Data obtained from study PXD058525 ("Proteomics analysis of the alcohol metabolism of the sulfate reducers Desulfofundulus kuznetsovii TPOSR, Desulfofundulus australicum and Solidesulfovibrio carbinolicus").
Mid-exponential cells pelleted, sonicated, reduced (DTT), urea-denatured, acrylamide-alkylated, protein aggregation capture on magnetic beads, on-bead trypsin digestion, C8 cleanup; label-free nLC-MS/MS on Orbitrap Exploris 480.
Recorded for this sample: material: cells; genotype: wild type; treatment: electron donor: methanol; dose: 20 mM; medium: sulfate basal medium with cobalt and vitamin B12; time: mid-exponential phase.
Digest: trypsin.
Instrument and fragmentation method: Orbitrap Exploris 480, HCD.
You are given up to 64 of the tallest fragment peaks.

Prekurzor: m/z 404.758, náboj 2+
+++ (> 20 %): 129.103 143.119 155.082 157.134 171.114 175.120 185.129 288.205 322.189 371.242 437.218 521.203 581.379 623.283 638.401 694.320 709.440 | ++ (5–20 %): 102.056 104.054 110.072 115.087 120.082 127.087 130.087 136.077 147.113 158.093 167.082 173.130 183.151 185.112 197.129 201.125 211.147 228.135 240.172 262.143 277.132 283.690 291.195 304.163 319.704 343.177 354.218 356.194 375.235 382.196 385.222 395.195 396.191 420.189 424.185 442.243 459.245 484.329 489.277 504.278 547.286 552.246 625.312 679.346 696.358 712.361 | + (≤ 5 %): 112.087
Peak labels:
175.12: y1
371.24: y3
484.33: y4
581.38: y5
291.20: y5(2+)
638.40: y6
319.70: y6(2+)
709.44: y7
171.11: b2
228.14: b3
158.09: y1-NH3
354.22: y3-NH3
143.12: a2
112.09: imm R-NH3
Peptide call: VAGPIPVR
Confidence in the match: 99%
Modified residues: none
Formula: C37H65N11O9
Explained intensity: 37%
Bond coverage: 6 of 7
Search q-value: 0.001
Protein: asparagine synthase (glutamine-hydrolyzing) (asnB, A0A4P6HQH8)
Neutral mass: 807.501 Da